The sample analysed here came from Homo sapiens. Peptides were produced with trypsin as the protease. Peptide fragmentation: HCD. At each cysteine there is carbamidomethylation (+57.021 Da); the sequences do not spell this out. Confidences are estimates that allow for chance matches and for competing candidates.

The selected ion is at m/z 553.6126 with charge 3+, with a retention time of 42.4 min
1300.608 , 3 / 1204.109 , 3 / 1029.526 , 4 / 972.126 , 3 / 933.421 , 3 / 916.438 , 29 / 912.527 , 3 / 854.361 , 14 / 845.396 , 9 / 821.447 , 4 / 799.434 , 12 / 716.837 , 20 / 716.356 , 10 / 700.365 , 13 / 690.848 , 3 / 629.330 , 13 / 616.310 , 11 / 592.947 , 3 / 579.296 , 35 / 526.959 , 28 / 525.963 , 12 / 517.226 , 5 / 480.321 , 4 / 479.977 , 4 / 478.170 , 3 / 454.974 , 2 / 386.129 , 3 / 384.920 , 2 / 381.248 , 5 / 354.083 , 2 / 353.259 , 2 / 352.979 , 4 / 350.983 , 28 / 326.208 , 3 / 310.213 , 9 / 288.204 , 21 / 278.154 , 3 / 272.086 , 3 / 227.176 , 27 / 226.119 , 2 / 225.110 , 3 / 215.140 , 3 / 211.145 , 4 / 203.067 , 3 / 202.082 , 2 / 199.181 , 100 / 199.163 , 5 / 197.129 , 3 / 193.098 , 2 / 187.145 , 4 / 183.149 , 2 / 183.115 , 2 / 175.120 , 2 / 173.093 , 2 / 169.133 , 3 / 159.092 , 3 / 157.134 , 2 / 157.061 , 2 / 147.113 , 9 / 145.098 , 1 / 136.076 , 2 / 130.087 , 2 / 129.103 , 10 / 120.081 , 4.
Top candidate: LLNSSN[Deamidated]IAEHPGFMK
Reliability: possible
Not ruled out: LLN[Deamidated]SSNIAEHPGFMK, possible
The site of the modification is ambiguous.
Source protein: CCR4-NOT transcription complex subunit 10 (CNOT10, Q9H9A5); Residues: 272-286; Neutral mass: 1657.816 Da
Ions assigned (best match):
147.11: y1 +K
278.15: y2 +M
579.30: y5 +PGF
716.36: y6 +H
845.40: y7 +E
916.44: y8 +A
1029.53: y9 +I
716.84: y13^2
227.18: b2 +LL
129.10: y1-H2O
130.09: y1-NH3
1300.61: y12-H2O
199.18: a2
202.08: int(NS)
203.07: int(SN[Deamidated])
120.08: immonium F